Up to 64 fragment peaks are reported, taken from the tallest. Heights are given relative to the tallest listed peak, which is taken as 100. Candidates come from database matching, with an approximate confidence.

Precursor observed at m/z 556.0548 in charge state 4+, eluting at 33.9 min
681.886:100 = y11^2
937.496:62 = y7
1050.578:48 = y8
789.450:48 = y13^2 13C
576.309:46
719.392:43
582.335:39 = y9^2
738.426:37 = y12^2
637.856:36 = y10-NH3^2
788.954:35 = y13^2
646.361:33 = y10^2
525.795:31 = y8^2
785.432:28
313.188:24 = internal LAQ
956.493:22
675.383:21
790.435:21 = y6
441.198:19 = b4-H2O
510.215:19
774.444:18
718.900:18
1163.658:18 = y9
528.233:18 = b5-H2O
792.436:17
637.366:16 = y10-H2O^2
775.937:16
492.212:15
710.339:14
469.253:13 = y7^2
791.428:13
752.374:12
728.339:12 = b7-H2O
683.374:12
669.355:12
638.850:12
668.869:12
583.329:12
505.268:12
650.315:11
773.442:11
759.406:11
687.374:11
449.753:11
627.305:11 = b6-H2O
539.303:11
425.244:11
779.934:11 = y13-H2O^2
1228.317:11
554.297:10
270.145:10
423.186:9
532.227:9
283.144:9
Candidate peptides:
  EDLTSVTLAQIIFEEEKKK: 0.90
Theoretical neutral mass: 2220.1889 Da; Matched intensity: 55%; Neutral mass: 2220.190 Da; Order not fixed by the main ion series: E1-V6, E14-K19

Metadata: The biological source of the sample is Myxococcus xanthus. The sample: material: cells; treatment: biotin 100 µM and cephalexin 35 µg/ml; time: 4 h; medium: 1% CTT liquid medium; extract: streptavidin enrichment of biotinylated proteins, on-bead tryptic digest. Proteolysis was carried out with trypsin. Fragmentation by HCD; spectra measured on Orbitrap Exploris 480.